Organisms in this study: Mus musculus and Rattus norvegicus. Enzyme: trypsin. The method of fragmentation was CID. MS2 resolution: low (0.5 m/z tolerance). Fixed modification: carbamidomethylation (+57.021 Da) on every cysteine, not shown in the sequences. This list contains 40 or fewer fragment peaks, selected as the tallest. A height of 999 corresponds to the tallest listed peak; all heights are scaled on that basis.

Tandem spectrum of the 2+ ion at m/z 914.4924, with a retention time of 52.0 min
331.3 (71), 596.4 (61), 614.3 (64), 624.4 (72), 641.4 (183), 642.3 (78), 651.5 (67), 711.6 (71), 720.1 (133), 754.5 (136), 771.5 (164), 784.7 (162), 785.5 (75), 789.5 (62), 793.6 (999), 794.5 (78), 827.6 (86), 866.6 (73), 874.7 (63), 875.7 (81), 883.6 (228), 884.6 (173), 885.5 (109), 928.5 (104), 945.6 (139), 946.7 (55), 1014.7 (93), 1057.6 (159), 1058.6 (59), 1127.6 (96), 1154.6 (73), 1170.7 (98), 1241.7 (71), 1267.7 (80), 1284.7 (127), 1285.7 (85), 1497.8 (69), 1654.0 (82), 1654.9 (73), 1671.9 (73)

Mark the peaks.
331.3 y2, 624.4 b5-NH3, 641.4 b5, 642.3 b5 iso1, 651.5 y11 2+, 720.1 y12 2+, 754.5 b6, 784.7 y13-H2O 2+, 793.6 y13 2+, 827.6 b14 2+ or y7-NH3, 866.6 b7-NH3, 883.6 b7, 928.5 y8-NH3, 945.6 y8, 946.7 y8 iso1, 1057.6 y9-NH3, 1058.6 y9-NH3 iso1, 1154.6 b10, 1170.7 y10-NH3, 1267.7 b11, 1284.7 y11-NH3, 1285.7 y11-NH3 iso1, 1497.8 b13, 1654.0 b14, 1654.9 b14 iso1

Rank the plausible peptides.
LEFHNIETGIITERR
P(correct): 0.99

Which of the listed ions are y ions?
y2, y8, y11, y12 and y13.

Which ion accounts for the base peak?
That peak, m/z 793.6, is y13 2+: the last 13 residues (FHNIETGIITERR), charge 2+.